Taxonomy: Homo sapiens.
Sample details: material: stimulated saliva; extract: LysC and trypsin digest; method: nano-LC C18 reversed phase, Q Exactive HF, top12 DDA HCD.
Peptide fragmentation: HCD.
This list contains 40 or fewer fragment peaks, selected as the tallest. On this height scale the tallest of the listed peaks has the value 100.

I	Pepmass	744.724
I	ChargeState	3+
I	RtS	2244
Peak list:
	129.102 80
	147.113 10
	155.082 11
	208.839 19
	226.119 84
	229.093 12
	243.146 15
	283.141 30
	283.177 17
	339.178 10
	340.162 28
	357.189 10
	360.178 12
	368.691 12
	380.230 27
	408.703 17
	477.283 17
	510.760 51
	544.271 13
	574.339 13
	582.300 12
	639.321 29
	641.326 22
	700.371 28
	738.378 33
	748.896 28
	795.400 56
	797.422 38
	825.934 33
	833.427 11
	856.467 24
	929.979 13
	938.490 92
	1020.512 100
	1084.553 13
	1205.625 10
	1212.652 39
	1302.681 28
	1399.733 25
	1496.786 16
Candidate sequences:
1. GGNKPQGPPPPGKPQGPPPQGDK [0.99]
Mods: none
Monoisotopic mass: 2231.1447 Da
Share of listed intensity explained: 96%
Precursor neutral mass: 2231.150 Da
Residues the ladder does not order: G1-N3, P5-Q6, P14-Q15, P19-D22
Ion assignments:
ion	m/z
y10	1020.512
y19²⁺	938.490
int PQ	226.119
y1-H2O	129.102
y8	795.400
y10²⁺	510.760
b13	1212.652
y16²⁺	797.422
y7	738.378
y17²⁺	825.934
b6-NH3²⁺	283.141
b7	639.321
y13	1302.681
y14²⁺	700.371
y15²⁺	748.896
b4-NH3	340.162
int PPGK	380.230
y14	1399.733
y6	641.326
int PGK	283.177
int PPPGK	477.283
b9-NH3²⁺	408.703
y15	1496.786
int NK	243.146
y19-NH3²⁺	929.979
int PPPPGK	574.339
b12	1084.553
y5	544.271
b8²⁺	368.691
b3	229.093
b6	582.300
b8-NH3²⁺	360.178
b9	833.427
int GP	155.082
y1	147.113
b4-H2O	339.178
b4	357.189
y12	1205.625